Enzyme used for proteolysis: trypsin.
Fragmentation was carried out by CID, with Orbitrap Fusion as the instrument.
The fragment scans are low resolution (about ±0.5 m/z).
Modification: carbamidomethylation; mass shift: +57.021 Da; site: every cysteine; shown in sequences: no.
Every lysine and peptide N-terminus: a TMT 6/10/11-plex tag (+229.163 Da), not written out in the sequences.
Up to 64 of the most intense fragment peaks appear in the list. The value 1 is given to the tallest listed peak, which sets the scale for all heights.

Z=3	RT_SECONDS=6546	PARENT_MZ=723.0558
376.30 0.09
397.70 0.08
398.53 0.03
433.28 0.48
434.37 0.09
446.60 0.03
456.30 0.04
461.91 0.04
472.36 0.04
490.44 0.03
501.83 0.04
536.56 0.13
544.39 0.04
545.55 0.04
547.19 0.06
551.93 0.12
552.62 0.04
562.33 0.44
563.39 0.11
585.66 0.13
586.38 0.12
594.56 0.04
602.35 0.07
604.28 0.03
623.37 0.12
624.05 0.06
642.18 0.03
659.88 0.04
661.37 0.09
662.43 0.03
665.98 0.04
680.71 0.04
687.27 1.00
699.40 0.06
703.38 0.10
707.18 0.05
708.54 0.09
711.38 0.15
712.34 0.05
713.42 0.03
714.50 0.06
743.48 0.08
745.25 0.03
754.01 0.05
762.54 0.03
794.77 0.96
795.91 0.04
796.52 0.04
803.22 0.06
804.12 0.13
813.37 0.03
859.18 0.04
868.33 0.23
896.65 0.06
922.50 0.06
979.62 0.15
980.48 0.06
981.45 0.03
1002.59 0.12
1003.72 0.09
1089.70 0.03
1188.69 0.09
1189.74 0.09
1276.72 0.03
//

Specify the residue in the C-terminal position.
Residue: lysine (K).

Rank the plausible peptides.
EILGTCVSVGCTVEGK (confidence 99%)

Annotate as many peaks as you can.
376.30  y1 +K
433.28  y2 +G
562.33  y3 +E
661.37  y4 +V
762.54  y5 +T
922.50  y6 +C
461.91  y6++
979.62  y7 +G
472.36  b2 +EI
743.48  b5 +LGT
1002.59  b7 +CV
1089.70  b8 +S
1188.69  b9 +V
623.37  b10++ +G
703.38  b11++ +C
754.01  b12++ +T
868.33  b14++ +VE
544.39  y3-H2O
536.56  b8-H2O++
794.77  b13-H2O++
434.37  y2 isotope
563.39  y3 isotope
662.43  y4 isotope
980.48  y7 isotope
1003.72  b7 isotope

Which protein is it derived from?
60S ribosomal protein L12-A (PAPYR_9600, A0ABQ8UAS1), residues 131 to 146.

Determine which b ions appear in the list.
b2, b5, b7, b8, b9, b10, b11, b12 and b14.

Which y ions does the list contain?
y1, y2, y3, y4, y5, y6 and y7.